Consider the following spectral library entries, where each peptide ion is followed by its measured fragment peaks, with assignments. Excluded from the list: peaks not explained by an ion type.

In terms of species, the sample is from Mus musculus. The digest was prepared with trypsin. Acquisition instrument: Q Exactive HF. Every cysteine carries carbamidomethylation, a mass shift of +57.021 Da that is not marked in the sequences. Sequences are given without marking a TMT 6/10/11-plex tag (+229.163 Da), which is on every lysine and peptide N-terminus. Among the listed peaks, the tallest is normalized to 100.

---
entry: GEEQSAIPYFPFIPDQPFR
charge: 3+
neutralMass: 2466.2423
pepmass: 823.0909
Mz: [120.081, 136.076, 175.119, 217.134, 230.171, 233.129, 245.129, 261.124, 305.161, 341.146, 371.682, 380.195, 402.214, 408.192, 416.235, 419.240, 517.283, 529.289, 530.271, 545.278, 547.300, 645.346, 673.336, 732.374, 742.357, 759.380, 760.371, 803.411, 813.395, 831.406, 872.462, 916.495, 944.490, 1019.531, 1116.586, 1523.771]
height: [37, 11, 15, 37, 12, 75, 48, 52, 6, 15, 24, 6, 17, 9, 15, 15, 6, 19, 17, 28, 59, 7, 34, 18, 47, 52, 75, 38, 17, 100, 8, 14, 41, 9, 51, 10]
ann: ["Imm-F", "Imm-Y", "y1", "FP-CO internal", "tag ion", "PY-CO internal", "FP internal", "PY internal", "y2-NH3", "PDQ internal", "y6-NH3^2+", "y6^2+", "y3-NH3", "PYF internal", "b2", "y3", "a3", "y4-H2O", "y4-NH3", "b3", "y4", "a4", "b4", "a5", "b5-H2O", "y6", "b5", "a6", "b6-H2O", "b6", "y7", "a7", "b7", "y8", "y9", "y12"]
P(correct): 0.99

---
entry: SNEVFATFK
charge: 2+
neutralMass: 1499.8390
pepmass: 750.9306
Mz: [102.056, 120.081, 230.171, 289.207, 317.203, 376.276, 431.245, 523.345, 532.294, 560.289, 624.393, 631.363, 659.357, 695.430, 806.427, 842.504, 877.466]
height: [4, 12, 100, 6, 8, 36, 7, 13, 14, 29, 8, 6, 16, 7, 12, 7, 6]
ann: ["Imm-E", "Imm-F", "tag ion", "a1", "b1", "y1", "b2", "y2", "a3", "b3", "y3", "a4", "b4", "y4", "b5", "y5", "b6"]
P(correct): 0.99

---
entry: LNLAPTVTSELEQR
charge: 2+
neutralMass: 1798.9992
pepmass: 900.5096
Mz: [158.093, 175.119, 181.097, 199.108, 228.135, 230.170, 286.152, 303.178, 315.260, 343.254, 399.224, 429.303, 457.298, 542.387, 545.305, 570.382, 613.424, 641.419, 761.380, 821.508, 839.520, 862.430, 938.587, 1159.597, 1230.635, 1343.717, 1457.761]
height: [8, 28, 8, 7, 5, 100, 11, 40, 26, 35, 6, 11, 79, 39, 15, 49, 8, 50, 5, 5, 9, 5, 5, 34, 16, 6, 9]
ann: ["y1-NH3", "y1", "PT-H2O internal", "PT internal", "NL internal", "tag ion", "y2-NH3", "y2", "a1", "b1", "PTVT internal", "a2", "b2", "a3", "y4", "b3", "a4", "b4", "y6", "b6-H2O", "b6", "y7", "b7", "y10", "y11", "y12", "y13"]
P(correct): 0.99

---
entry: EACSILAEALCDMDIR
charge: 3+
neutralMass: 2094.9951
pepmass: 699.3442
Mz: [102.056, 133.043, 157.134, 158.093, 173.092, 175.119, 185.129, 201.087, 230.171, 271.178, 272.125, 276.066, 288.204, 359.213, 430.251, 522.132, 534.271, 562.287, 590.283, 649.316, 659.303, 677.314, 762.402, 772.386, 790.398, 809.330, 903.481, 922.416, 974.517, 993.451, 1122.486, 1193.526]
height: [7, 9, 11, 6, 6, 33, 9, 17, 22, 7, 5, 10, 100, 13, 15, 9, 12, 8, 25, 15, 29, 73, 19, 9, 72, 21, 17, 16, 6, 10, 5, 7]
ann: ["Imm-E", "Imm-C(cam)", "LA-CO internal", "y1-NH3", "AE-CO internal", "y1", "LA internal", "AE internal", "tag ion", "y2-NH3", "AEA internal", "CD internal", "y2", "b1", "b2", "CDMD internal", "y4", "a3", "b3", "a4", "b4-H2O", "b4", "a5", "b5-H2O", "b5", "y6", "b6", "y7", "b7", "y8", "y9", "y10"]
P(correct): 0.99